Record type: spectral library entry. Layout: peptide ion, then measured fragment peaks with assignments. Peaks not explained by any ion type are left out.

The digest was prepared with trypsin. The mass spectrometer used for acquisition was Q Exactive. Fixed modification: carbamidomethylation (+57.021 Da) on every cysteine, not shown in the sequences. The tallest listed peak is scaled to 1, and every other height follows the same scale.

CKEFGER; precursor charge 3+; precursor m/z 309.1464
[120.082,1.00] (imm(F))
[361.184,0.64] (y3)
[175.120,0.48] (y1)
[304.162,0.18] (y2)
[158.093,0.14] (y1-NH3)
[272.107,0.13] (b2-NH3)
[418.176,0.12] (b3)
[508.254,0.11] (y4)
[286.150,0.10] (y2-H2O)
[619.285,0.10] (y5-H2O)
[133.044,0.10] (a1)
[401.150,0.08] (b3-NH3)
[289.134,0.08] (b2)
[159.077,0.08] (internal GE-CO)
[637.295,0.08] (y5)
[343.173,0.07] (y3-H2O)
[187.071,0.07] (internal GE)
[112.087,0.06] (imm(R-NH3))
[344.155,0.05] (y3-NH3)
[271.124,0.04] (b2-H2O)
[205.098,0.03] (internal FG)
[287.133,0.03] (y2-NH3)
[181.097,0.02] (y3²⁺)
[491.229,0.02] (y4-NH3)
[400.166,0.01] (b3-H2O)
Confidence: 0.98

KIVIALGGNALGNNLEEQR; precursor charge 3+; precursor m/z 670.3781
[959.457,1.00] (y8)
[561.263,0.33] (y4)
[942.425,0.31] (y8-NH3)
[866.544,0.23] (b9)
[303.178,0.21] (y2)
[937.573,0.20] (b10)
[175.119,0.19] (y1)
[674.343,0.17] (y5)
[432.219,0.15] (y3)
[213.160,0.15] (internal IV)
[185.165,0.14] (internal IV-CO)
[525.376,0.13] (b5)
[1072.536,0.13] (y9)
[638.459,0.13] (b6)
[788.384,0.13] (y6)
[902.423,0.12] (y7)
[229.094,0.11] (internal NN)
[185.129,0.09] (internal IA)
[172.071,0.08] (internal GN)
[454.341,0.07] (b4)
[1055.501,0.06] (y9-NH3)
[469.295,0.05] (b10²⁺)
[300.131,0.04] (internal GGNA)
[143.118,0.04] (internal LG-CO)
[157.134,0.04] (internal IA-CO)
[752.504,0.04] (b8)
[341.256,0.04] (b3)
[284.197,0.04] (internal VIA)
[186.086,0.03] (internal NA)
[242.186,0.03] (b2)
[158.092,0.03] (y1-NH3)
[115.051,0.03] (internal GG)
[101.072,0.03] (imm(Q))
[228.135,0.03] (internal NL)
[397.278,0.03] (internal IVIA)
[543.246,0.02] (y4-H2O)
[171.113,0.02] (internal LG)
[214.192,0.02] (a2)
[342.178,0.02] (internal NNL)
[243.109,0.02] (internal GNA)
Confidence: 0.99